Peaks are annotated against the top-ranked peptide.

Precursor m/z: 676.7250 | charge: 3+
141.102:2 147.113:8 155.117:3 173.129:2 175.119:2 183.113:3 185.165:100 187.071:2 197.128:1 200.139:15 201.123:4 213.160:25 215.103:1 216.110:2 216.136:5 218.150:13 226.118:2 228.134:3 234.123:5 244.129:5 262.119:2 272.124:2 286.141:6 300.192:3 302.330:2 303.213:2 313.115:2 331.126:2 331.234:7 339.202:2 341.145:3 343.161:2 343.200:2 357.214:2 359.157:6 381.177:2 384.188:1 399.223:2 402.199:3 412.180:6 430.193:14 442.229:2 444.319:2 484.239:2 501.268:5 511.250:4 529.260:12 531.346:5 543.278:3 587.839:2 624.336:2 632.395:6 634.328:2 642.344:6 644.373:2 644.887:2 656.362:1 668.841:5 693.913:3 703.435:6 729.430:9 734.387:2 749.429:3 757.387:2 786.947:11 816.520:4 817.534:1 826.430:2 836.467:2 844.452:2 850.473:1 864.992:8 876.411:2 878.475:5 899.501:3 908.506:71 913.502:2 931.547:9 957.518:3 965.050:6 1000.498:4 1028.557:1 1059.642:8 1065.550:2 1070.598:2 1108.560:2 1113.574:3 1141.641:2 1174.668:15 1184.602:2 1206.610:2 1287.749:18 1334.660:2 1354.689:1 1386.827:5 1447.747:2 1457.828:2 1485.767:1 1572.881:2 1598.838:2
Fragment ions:
  147.11 y1 +K
  218.15 y2 +A
  331.23 y3 +L
  444.32 y4 +L
  531.35 y5 +S
  632.40 y6 +T
  703.44 y7 +A
  816.52 y8 +L
  931.55 y9 +D
  1059.64 y10 +K
  1174.67 y11 +D
  587.84 y11(2+)
  1287.75 y12 +I
  644.37 y12(2+)
  1386.83 y13 +V
  693.91 y13(2+)
  729.43 y14(2+) +A
  1572.88 y15 +D
  786.95 y15(2+)
  864.99 y17(2+) +GV
  908.51 y18(2+) +S
  965.05 y19(2+) +I
  213.16 b2 +VI
  300.19 b3 +S
  357.21 b4 +G
  642.34 b7 +VDA
  200.14 y2-H2O
  201.12 y2-NH3
  899.50 y18-H2O(2+)
  339.20 b4-H2O
  624.34 b7-H2O
  185.17 a2
  187.07 internal-DA
  215.10 internal-VD
  216.14 internal-DK-CO
  244.13 internal-DK
  272.12 internal-GVD
  286.14 internal-VDA
  343.16 internal-GVDA
  359.16 internal-DKD
  399.22 internal-DAVI
Best hit: VISGVDAVIDKDLATSLLAK (prob. 0.99)
Mods: none
Chemical formula: C90H158N22O30
Theoretical neutral mass: 2027.1514 Da
Precursor mass error: +0.9 ppm
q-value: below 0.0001

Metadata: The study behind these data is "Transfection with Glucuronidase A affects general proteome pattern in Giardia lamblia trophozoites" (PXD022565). Taxonomy: Giardia duodenalis assemblage B. Recorded for this sample: strain: WBC6; material: trophozoites; genotype: wild type (untransfected); medium: modified TYI-S-33. The digesting enzyme was trypsin. Acquired on Q Exactive HF with HCD.